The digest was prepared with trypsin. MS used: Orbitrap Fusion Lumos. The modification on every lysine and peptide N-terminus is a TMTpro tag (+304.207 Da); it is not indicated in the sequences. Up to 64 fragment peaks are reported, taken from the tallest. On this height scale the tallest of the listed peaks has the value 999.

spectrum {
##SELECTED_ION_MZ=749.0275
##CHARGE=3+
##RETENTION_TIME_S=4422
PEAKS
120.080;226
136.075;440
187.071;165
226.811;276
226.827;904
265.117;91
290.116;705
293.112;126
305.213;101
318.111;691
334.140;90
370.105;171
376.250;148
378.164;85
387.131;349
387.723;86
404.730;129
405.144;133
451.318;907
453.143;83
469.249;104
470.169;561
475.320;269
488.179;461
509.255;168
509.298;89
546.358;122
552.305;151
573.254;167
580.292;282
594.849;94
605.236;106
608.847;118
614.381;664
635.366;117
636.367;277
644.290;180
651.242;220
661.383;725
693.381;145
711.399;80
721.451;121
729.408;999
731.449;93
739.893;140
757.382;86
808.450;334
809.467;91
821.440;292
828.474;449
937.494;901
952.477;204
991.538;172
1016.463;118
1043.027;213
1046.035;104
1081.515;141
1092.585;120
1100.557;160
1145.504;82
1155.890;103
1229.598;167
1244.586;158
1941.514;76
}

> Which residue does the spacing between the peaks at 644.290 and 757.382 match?
The observed gap, 113.092, agrees with the residue mass of leucine or isoleucine (L/I), 113.084.

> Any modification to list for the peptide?
Yes. The peptide carries the following: oxidation on M14.

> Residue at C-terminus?
Residue: arginine (R).

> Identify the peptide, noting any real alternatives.
- AVADFEYEMQLAHM[Oxidation]NR: 99%

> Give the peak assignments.
120.080 = imm F | 136.075 = imm Y | 305.213 = intact tag | 334.140 = ADF internal | 376.250 = b1 | 475.320 = b2 | 509.255 = y4-64 | 546.358 = b3 | 573.254 = y4 | 580.292 = y5-64 | 644.290 = y5 | 661.383 = b4 | 693.381 = y6-64 | 757.382 = y6 | 808.450 = b5 | 821.440 = y7-64 | 937.494 = b6 | 952.477 = y8-64 | 1081.515 = y9-64 | 1100.557 = b7 | 1229.598 = b8 | 1244.586 = y10-64

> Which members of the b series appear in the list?
b1, b2, b3, b4, b5, b6, b7 and b8.

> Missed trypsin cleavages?
No missed sites.